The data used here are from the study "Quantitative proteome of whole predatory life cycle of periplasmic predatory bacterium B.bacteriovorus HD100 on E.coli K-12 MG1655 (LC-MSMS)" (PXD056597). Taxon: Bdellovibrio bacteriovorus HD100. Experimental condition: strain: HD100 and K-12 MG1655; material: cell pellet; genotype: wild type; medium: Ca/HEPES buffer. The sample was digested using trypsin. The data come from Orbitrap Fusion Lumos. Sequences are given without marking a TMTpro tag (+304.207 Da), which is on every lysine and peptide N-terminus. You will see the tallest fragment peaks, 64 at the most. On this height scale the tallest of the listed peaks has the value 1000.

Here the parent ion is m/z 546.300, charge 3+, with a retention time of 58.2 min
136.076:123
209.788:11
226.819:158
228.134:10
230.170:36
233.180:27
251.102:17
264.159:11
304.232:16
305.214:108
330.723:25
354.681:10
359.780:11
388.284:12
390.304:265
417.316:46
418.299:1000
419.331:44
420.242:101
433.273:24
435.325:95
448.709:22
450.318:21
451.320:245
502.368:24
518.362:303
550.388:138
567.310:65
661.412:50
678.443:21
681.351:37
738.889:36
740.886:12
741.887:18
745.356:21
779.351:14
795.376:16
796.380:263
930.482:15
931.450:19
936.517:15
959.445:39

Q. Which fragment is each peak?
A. 451.320 is y1, 550.388 is y2, 678.443 is y3, 420.242 is b1, 567.310 is b2, 681.351 is b3, 796.380 is b4, 959.445 is b5, 779.351 is b4-NH3, 931.450 is a5, 136.076 is imm. Y, 305.214 is tag ion

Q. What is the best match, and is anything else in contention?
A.
1. DFNDYQVK	99%

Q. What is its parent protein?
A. Glutathione hydrolase proenzyme (ggt, Q6MHR2), residues 264 to 271.

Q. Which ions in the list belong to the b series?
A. b1, b2, b3, b4 and b5.

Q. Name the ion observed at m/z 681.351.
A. The identity of the m/z 681.351 peak is b3: the first 3 residues (DFN), charge 1+.